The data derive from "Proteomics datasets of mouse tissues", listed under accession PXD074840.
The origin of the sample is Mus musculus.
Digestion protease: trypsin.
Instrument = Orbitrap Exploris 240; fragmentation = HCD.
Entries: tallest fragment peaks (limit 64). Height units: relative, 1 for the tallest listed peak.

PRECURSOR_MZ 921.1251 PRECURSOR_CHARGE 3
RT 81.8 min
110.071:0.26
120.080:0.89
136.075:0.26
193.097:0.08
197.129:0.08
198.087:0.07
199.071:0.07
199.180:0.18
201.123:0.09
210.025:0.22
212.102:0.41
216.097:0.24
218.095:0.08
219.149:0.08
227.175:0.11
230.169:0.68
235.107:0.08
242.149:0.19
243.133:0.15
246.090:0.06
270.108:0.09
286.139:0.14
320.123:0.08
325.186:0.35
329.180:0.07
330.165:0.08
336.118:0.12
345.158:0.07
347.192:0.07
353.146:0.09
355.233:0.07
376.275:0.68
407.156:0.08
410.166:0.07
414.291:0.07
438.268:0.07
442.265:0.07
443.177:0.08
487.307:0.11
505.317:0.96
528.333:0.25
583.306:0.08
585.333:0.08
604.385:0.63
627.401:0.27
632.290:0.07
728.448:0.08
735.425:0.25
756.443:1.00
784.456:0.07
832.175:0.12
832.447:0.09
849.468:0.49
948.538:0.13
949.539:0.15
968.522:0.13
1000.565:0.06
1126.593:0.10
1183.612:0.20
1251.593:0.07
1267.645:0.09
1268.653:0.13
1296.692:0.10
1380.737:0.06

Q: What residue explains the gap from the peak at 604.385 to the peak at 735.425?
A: Peak-to-peak difference 131.040; matches methionine (M), residue mass 131.040.

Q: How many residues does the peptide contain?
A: Peptide length = 23 residues.

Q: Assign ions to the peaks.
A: {"imm(F)": 120.080, "imm(Y)": 136.075, "internal-QS-H2O": 198.087, "a2+": 199.180, "internal-QS": 216.097, "internal-NM-CO": 218.095, "b2+": 227.175, "intact tag": 230.169, "internal-LQ": 242.149, "internal-NM": 246.090, "internal-EVG": 286.139, "internal-GDF": 320.123, "internal-LQS": 329.180, "internal-GYD": 336.118, "internal-VNM": 345.158, "b3+": 355.233, "y1+": 376.275, "internal-GYDA": 407.156, "b4+": 442.265, "y2-H2O+": 487.307, "y2+": 505.317, "y3+": 604.385, "y4+": 735.425, "y5-NH3+": 832.447, "y5+": 849.468, "y6+": 948.538, "y6+ 13C": 949.539, "y9+": 1267.645, "y9+ 13C": 1268.653, "y10+": 1380.737}

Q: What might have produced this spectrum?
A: ILQSSSEVGYDAMLGDFVNMVEK[+229.1629]
Probability correct: 0.99

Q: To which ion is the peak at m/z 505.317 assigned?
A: What appears at m/z 505.317 is y2+, namely the last 2 residues (EK), charge 1+.